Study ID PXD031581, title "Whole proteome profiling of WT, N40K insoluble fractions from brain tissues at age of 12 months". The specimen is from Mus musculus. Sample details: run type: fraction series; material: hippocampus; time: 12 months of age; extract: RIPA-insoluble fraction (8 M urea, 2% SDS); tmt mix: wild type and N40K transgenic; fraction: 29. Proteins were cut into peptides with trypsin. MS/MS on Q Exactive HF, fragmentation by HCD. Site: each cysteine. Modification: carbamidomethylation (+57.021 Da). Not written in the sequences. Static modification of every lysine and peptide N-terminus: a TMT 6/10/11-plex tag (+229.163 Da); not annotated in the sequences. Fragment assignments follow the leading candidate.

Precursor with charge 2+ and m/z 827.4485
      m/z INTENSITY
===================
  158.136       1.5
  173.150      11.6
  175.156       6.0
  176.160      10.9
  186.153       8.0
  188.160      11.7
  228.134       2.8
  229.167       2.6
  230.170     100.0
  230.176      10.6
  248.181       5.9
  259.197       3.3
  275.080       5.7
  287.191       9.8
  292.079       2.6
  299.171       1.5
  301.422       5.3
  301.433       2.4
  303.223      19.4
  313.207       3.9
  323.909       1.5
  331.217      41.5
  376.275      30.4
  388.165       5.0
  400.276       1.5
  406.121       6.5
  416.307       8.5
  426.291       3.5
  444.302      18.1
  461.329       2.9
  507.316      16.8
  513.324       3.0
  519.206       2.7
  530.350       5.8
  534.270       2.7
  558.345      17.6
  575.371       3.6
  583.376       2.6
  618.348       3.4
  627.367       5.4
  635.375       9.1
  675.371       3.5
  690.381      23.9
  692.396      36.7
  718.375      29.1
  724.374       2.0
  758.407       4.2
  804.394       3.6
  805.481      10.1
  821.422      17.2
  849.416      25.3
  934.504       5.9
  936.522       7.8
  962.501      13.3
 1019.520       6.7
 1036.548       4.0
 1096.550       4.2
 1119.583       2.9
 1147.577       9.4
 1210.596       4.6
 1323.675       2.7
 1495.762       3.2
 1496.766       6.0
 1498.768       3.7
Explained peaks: [(376.28, "y1 +K"), (507.32, "y2 +M"), (635.38, "y3 +Q"), (692.40, "y4 +G"), (805.48, "y5 +I"), (936.52, "y6 +M"), (1096.55, "y7 +C"), (1210.60, "y8 +N"), (1323.68, "y9 +L"), (331.22, "b1 +T"), (444.30, "b2 +L"), (558.35, "b3 +N"), (718.38, "b4 +C"), (849.42, "b5 +M"), (962.50, "b6 +I"), (1019.52, "b7 +G"), (1147.58, "b8 +Q"), (618.35, "y3-NH3"), (675.37, "y4-NH3"), (426.29, "b2-H2O"), (303.22, "a1"), (416.31, "a2"), (530.35, "a3"), (690.38, "a4"), (821.42, "a5"), (934.50, "a6"), (1119.58, "a8"), (228.13, "internal-LN"), (275.08, "internal-NC"), (292.08, "internal-CM"), (299.17, "internal-IGQ"), (388.17, "internal-LNC"), (406.12, "internal-NCM"), (519.21, "internal-LNCM"), (230.17, "intact tag")]
Peptide: TLNCMIGQMK
Certainty: 99%
Other possibilities: none in contention
Molecular formula: C64[13C]8H126N16[15N]2O19S3
Theoretical neutral mass: 1652.8818 Da
Precursor error: +0.4 ppm
Backbone bonds with an ion: 9 of 9
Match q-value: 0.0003
Protein: Exocyst complex component 5 (Exoc5, Q3TPX4)
Organism: Mus musculus
Order taken from the database: none